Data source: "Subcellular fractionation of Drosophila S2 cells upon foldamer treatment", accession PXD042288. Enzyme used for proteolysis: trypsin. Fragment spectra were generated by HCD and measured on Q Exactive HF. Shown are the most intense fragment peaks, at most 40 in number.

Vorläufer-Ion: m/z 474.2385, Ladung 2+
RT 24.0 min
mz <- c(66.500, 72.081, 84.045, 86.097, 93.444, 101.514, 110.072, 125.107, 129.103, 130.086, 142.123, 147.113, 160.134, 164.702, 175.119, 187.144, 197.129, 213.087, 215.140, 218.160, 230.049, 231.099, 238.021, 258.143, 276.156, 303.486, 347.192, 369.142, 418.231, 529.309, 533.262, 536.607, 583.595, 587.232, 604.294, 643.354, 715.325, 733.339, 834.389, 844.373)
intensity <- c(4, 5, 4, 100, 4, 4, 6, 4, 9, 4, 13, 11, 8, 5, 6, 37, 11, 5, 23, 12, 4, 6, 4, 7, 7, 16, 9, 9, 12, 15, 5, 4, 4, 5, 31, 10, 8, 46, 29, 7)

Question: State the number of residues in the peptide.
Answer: 9 residues long.

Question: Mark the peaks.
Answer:
imm L/I 86.10
y7 733.34
a2 187.14
y6 604.29
y8 834.39
b2 215.14
y4 418.23
b2-H2O 197.13
y1 147.11
y3 347.19
y1-H2O 129.10
y7-H2O 715.33
y2 276.16
y2-H2O 258.14
TE internal 231.10
y5 533.26
TE-H2O internal 213.09
imm E-H2O 84.05
y1-NH3 130.09

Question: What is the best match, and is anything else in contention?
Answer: LTEADAAEK, 99%

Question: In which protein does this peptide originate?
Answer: La protein homolog (La, P40796), residues 308 to 316.